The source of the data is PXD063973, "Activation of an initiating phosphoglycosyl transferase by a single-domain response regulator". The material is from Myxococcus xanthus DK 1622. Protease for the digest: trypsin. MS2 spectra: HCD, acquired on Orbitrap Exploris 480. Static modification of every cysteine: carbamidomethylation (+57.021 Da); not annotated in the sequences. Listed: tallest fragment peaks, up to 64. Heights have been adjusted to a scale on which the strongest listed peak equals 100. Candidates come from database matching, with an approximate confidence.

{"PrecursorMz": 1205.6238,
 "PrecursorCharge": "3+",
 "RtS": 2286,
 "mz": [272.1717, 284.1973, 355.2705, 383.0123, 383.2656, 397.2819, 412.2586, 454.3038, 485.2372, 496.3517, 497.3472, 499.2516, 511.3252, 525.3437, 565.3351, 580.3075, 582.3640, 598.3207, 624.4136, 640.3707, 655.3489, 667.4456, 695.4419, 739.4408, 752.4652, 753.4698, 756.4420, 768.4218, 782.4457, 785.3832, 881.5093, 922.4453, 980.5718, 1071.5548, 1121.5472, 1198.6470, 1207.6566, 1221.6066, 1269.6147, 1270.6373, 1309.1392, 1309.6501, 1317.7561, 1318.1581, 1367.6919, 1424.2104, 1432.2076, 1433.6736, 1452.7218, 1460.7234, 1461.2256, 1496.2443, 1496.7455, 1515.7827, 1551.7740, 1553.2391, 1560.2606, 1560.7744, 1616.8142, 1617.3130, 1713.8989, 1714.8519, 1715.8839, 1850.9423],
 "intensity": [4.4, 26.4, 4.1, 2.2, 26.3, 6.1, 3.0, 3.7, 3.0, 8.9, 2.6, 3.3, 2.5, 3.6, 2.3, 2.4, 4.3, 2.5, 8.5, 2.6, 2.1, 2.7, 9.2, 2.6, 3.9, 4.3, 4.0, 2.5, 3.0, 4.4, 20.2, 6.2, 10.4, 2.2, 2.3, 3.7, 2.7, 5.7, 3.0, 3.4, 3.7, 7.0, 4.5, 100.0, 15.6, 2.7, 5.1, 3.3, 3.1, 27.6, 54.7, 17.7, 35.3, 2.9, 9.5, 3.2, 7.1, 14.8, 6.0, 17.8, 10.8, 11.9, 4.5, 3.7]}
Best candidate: AVLVLQAGEVPPSINFEHPTPEFAWEGSGLAVPR [0.90]
Mods: none
Elemental formula: C167H252N42O48
Precursor error: -2.0 ppm
Share of listed intensity explained: 77%
Protein match: Polyketide synthase type I (MXAN_4300, Q1D4E8)
Residues: 397-430
Protein's organism: Myxococcus xanthus
Peak annotations:
y2	272.1717
b3	284.1973
a4	355.2705
b4	383.2656
internal VLQA	412.2586
internal LVLQ	454.3038
b5	496.3517
b6	624.4136
b7	695.4419
b8	752.4652
y8	756.4420
b9	881.5093
b10	980.5718
y10	1071.5548
y23^2	1269.6147
y24-18^2	1309.1392
y24-17^2	1309.6501
y24^2	1318.1581
y25^2	1367.6919
y26^2	1432.2076
y27^2	1460.7234
y27^2 M+1	1461.2256
y28^2	1496.2443
y28^2 M+1	1496.7455
y14	1515.7827
y29-17^2	1551.7740
y29^2	1560.2606
y29^2 M+1	1560.7744
y15	1616.8142
y32-18^2	1713.8989
y17	1850.9423